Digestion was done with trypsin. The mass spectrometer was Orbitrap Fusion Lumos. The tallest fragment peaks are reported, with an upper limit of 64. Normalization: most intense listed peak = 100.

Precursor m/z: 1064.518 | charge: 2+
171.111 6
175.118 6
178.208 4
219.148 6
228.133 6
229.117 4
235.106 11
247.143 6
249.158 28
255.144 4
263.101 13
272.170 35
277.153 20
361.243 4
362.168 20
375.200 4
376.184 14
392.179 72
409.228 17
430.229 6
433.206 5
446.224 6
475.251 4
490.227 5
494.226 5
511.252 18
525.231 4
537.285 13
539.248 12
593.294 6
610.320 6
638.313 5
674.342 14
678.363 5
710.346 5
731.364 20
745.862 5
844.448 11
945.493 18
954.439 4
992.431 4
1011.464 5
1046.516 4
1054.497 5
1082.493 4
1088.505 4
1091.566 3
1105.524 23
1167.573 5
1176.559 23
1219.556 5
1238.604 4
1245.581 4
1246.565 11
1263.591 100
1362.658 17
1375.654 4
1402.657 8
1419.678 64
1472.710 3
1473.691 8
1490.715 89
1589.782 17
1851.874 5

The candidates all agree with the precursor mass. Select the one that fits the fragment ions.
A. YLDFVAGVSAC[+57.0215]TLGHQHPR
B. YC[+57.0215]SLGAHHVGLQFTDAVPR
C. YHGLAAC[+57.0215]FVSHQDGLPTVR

YLDFVAGVSAC[+57.0215]TLGHQHPR, option A. For the b and y ions, the match counts are 22 for A, 3 for B and 2 for C.

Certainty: firm, 99%
Explained peaks: 171.111: internal-VA, 175.118: y1, 219.148: internal-FV-CO, 228.133: internal-VAG, 229.117: internal-LD, 235.106: internal-DF-CO, 247.143: internal-FV, 249.158: a2, 255.144: y2-NH3, 263.101: internal-DF, 272.170: y2, 277.153: b2, 362.168: internal-DFV, 375.200: internal-FVAG, 376.184: internal-LDF, 392.179: b3, 409.228: y3, 433.206: internal-DFVA, 475.251: internal-LDFV, 511.252: a4, 537.285: y4, 539.248: b4, 610.320: a5, 638.313: b5, 674.342: y5, 710.346: y13++, 731.364: y6, 745.862: y14++, 844.448: y7, 945.493: y8, 1088.505: y9-NH3, 1105.524: y9, 1176.559: y10, 1245.581: y11-H2O, 1246.565: y11-NH3, 1263.591: y11, 1362.658: y12, 1402.657: y13-NH3, 1419.678: y13, 1472.710: y14-H2O, 1473.691: y14-NH3, 1490.715: y14, 1589.782: y15, 1851.874: y17